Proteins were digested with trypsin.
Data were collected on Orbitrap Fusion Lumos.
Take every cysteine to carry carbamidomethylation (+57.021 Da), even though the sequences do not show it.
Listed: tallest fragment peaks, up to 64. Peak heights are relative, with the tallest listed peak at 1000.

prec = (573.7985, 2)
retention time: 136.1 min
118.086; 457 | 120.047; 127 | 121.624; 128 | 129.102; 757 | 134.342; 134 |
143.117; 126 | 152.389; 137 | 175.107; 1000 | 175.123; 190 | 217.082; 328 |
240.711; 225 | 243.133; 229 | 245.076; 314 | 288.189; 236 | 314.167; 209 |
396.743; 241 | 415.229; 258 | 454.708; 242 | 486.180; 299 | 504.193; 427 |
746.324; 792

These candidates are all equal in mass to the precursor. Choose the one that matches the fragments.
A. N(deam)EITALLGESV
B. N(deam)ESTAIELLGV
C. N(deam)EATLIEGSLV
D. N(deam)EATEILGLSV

B fits best. Number of matched b and y ions: 2 for A, 6 for B, 2 for C and 2 for D.

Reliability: 98%
Fragment ions: 175.11 [y2], 746.32 [b7], 118.09 [y1], 504.19 [b5], 217.08 [a2], 245.08 [b2], 486.18 [b5-H2O], 288.19 [y3], 243.13 [IE internal], 314.17 [AIE internal]